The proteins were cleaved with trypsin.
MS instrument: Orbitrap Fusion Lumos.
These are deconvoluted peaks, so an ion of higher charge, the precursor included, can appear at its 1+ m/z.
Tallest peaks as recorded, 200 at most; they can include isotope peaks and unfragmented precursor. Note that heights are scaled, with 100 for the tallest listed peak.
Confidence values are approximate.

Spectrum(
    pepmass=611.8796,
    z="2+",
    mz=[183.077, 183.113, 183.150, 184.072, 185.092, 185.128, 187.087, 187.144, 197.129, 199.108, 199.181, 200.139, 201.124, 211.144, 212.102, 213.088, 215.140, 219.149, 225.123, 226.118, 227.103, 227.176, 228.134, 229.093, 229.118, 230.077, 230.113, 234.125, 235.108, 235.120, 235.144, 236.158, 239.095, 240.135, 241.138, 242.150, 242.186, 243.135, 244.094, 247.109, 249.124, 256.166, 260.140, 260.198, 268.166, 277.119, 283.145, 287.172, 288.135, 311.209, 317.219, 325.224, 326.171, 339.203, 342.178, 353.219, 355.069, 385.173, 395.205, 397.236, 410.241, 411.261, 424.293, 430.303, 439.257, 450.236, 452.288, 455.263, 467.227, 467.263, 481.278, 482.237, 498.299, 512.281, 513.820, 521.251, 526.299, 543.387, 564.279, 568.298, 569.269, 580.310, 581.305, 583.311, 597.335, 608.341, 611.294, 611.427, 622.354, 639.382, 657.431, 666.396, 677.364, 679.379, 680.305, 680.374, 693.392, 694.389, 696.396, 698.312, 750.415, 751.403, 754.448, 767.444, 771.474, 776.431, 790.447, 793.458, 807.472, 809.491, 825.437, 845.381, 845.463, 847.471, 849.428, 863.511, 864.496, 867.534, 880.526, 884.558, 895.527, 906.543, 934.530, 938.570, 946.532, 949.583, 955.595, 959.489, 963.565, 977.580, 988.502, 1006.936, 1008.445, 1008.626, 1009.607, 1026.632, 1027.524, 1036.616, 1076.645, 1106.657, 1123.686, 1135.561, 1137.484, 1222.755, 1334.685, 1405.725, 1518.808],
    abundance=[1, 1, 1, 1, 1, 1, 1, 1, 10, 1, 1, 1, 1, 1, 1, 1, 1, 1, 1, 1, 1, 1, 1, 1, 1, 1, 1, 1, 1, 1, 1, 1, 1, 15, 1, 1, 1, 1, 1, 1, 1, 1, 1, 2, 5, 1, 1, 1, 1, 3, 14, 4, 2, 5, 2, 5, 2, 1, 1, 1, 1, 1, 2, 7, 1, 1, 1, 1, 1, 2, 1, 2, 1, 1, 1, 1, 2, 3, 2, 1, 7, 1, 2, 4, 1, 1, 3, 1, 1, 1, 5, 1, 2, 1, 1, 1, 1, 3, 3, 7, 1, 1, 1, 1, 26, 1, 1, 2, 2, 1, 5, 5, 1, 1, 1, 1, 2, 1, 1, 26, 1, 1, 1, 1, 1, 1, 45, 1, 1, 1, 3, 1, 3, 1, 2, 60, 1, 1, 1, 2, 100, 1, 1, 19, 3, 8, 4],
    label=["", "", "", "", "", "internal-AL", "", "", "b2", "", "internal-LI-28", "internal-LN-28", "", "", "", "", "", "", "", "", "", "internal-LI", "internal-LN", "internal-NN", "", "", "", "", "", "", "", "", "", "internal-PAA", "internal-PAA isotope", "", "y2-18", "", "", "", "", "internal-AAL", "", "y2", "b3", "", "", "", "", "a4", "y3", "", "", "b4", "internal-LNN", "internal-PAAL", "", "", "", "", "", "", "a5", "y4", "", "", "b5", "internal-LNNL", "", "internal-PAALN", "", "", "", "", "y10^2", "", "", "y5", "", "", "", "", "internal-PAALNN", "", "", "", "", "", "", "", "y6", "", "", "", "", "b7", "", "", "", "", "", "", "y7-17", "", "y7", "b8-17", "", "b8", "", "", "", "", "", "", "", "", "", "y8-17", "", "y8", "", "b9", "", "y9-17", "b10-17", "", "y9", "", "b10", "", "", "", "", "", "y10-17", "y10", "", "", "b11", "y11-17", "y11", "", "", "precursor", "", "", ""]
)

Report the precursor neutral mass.
1221.745 Da, calculated as (m/z − 1.00728) × 2.

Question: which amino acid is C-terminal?
The residue is lysine (K).

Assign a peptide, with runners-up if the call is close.
1. VPAALNNLIGLK (very high)

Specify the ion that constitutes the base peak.
m/z 1123.686 is assigned as y11, that is, the last 11 residues (PAALNNLIGLK), charge 1+.

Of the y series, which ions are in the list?
y2, y3, y4, y5, y6, y7, y8, y9, y10 and y11.

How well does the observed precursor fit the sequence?
Taking 611.8795 as the calculated m/z, the error equals +0.1 ppm.

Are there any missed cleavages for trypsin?
Zero.